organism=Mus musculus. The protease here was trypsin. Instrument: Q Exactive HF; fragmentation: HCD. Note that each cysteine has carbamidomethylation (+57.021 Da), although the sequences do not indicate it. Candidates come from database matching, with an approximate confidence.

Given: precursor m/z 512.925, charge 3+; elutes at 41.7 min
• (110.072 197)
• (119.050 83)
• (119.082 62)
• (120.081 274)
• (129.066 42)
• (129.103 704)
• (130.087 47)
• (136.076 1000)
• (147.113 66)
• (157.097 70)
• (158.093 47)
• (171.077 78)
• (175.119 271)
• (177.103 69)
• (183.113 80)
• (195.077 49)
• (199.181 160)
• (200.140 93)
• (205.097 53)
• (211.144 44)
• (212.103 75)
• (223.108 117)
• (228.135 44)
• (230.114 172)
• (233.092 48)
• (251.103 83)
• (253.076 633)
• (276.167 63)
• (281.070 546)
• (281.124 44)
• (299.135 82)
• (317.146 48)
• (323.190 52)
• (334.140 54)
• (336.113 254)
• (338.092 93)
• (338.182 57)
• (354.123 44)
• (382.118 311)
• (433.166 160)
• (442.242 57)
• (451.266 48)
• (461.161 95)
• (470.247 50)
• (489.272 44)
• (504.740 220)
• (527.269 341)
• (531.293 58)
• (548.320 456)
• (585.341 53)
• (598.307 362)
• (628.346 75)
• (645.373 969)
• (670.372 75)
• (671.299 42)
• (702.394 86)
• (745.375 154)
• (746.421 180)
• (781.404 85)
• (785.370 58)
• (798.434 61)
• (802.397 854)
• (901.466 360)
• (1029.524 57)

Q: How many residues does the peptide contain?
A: 15 amino acid residues.

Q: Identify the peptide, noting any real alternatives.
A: GVYSTQVGFAGGHTR, probability 0.99

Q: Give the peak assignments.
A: 110.072 imm. H, 120.081 imm. F, 129.066 internal-AG, 129.103 a2, 136.076 imm. Y, 157.097 b2, 158.093 y1-NH3, 175.119 y1, 177.103 internal-GF-CO, 200.140 internal-QV-CO, 205.097 internal-GF, 212.103 internal-TQ-H2O, 223.108 internal-YS-CO, 228.135 internal-QV, 230.114 internal-TQ, 233.092 internal-YS-H2O, 251.103 internal-YS, 276.167 y2, 299.135 internal-STQ-H2O, 317.146 internal-STQ, 470.247 y4, 527.269 y5, 598.307 y6, 745.375 y7, 785.370 y8-NH3, 802.397 y8, 901.466 y9, 1029.524 y10